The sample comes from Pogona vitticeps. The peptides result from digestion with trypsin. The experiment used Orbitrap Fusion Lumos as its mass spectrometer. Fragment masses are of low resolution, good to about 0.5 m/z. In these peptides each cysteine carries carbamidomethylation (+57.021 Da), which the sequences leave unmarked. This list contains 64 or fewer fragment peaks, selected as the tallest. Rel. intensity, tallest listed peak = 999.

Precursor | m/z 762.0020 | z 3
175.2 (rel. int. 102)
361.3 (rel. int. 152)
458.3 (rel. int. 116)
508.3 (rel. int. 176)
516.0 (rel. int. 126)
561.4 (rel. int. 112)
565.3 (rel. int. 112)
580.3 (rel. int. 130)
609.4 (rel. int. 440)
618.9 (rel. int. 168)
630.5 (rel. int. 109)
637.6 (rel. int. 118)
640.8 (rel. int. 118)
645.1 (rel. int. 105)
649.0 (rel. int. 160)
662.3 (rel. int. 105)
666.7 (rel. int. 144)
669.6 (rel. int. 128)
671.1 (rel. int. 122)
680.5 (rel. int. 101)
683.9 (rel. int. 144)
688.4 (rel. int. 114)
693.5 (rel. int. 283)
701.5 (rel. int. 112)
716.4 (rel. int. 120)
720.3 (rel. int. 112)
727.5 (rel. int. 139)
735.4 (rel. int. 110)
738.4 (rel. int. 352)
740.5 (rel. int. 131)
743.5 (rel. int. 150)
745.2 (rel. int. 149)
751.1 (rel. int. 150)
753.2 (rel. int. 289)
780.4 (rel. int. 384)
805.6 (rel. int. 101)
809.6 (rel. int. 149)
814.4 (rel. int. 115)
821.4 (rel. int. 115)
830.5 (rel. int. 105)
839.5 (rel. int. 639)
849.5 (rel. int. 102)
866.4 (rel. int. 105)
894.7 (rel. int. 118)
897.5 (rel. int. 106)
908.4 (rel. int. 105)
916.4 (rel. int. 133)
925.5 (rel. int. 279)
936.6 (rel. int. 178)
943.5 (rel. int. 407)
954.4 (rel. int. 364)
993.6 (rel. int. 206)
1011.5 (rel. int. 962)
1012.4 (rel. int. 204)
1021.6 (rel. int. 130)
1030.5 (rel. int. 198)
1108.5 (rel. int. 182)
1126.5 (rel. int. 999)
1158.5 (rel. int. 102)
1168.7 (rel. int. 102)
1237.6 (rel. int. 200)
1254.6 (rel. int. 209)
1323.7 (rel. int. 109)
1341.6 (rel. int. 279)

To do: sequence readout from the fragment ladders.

The neutral mass calculated from the precursor m/z 762.0020 and charge 3+ is 2282.984 Da.

Reading from the C-terminal end, the y series starts at water plus a proton (19.018):
y1 175.2: +156.2 = R
y2 361.3: +186.1 = W
y3 508.3: +147.0 = F
y4 609.4: +101.1 = T
y5 738.4: +129.0 = E
y6 839.5: +101.1 = T
y7 954.4: +114.9 = D
y8 1011.5: +57.1 = G
y9 1126.5: +115.0 = D
y10 1254.6: +128.1 = K/Q
y11 1341.6: +87.0 = S
MH+ minus the last y ion: 942.4 = a stretch that the mass alone does not identify

With a proton (1.007) as the starting point, the b ladder from the N-terminus reads:
b 565.3: +564.3 = a stretch that the mass alone does not identify
b 693.5: +128.2 = K/Q
b 780.4: +86.9 = S
b 943.5: +163.1 = Y
b 1030.5: +87.0 = S
b 1158.5: +128.0 = K/Q

The steps fix [gap 564.3](K/Q)SYS(K/Q)DGDTETFWR, where a mass stands for residues that they leave open.

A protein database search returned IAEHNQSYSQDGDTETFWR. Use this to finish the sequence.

564.3: IAEHN, 564.266 by calculation
Peptide mass: 2282.983 Da (calculated).

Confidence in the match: confident
Fragment ions:
1126.5 → y9
1011.5 → y8
839.5 → y6
609.4 → y4
943.5 → b8
780.4 → b7
954.4 → y7
738.4 → y5
753.2 → y12^2
693.5 → b6
1341.6 → y11
925.5 → b8-18
1254.6 → y10
1012.4 → y8+i
1237.6 → y10-17
1030.5 → b9
1108.5 → y9-18
508.3 → y3
361.3 → y2
516.0 → b9^2
637.6 → b11^2
565.3 → b5
1158.5 → b10
175.2 → y1